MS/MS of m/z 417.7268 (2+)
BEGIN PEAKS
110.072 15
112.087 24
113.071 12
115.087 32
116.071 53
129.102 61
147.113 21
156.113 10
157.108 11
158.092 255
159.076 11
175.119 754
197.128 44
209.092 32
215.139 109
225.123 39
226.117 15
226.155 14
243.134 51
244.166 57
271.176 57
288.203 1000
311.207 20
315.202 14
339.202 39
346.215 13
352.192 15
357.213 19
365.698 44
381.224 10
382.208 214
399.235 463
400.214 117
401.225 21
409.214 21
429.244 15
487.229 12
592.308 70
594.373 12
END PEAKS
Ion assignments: 147.113: y1; 244.166: y2; 315.202: y3; 429.244: y4; 592.308: y5; 129.102: y1-H2O; 226.155: y2-H2O; 352.192: y6-NH3 2+; 226.117: b2-NH3; 409.214: precursor-NH3 2+
Best candidate: NKYNAPK
Estimated confidence: 0.90
Alternatives: none
Formula: C37H59N11O11
Share of listed intensity explained: 8%
Bond coverage: 5 of 6
From protein: 60s ribosomal protein l5 (A0A0F7SHW7)
Taxon: Phaffia rhodozyma
Precursor neutral mass: 833.439 Da
Stretches of unproven order: N1-K2

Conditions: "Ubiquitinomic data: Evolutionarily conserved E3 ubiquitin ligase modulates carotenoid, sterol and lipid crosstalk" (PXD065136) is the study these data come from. The sample was prepared from Phaffia rhodozyma. The protease here was trypsin. These are HCD spectra acquired on Q Exactive HF-X.